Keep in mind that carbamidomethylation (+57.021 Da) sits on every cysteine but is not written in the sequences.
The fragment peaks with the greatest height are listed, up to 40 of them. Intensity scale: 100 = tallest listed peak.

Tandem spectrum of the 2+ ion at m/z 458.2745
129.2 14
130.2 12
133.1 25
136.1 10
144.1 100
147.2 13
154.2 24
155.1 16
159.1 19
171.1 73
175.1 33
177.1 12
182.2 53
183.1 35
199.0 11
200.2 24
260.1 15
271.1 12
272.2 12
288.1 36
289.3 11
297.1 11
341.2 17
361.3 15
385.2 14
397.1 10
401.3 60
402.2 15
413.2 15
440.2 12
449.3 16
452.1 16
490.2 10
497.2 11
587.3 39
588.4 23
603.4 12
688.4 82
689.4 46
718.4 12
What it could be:
#1 QVTWLIR (0.99)
Theoretical neutral mass: 914.5338 Da
Precursor mass error: +0.7 ppm
Explained intensity: 40%
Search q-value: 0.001
Organism: Trichodesmium erythraeum
Interpreted peaks:
immonium W 159.1
y1 175.1
a2 200.2
y2-NH3 271.1
y2 288.1
y3 401.3
y3+i 402.2
precursor-H2O²⁺ 449.3
b4-H2O 497.2
y4 587.3
y5 688.4
y5+i 689.4

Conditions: Sampled organism(s): Trichodesmium erythraeum IMS101. Sample details: strain: IMS101. The proteins were cleaved with trypsin. Data were collected on Orbitrap Fusion. The fragment scans are low resolution (about ±0.5 m/z).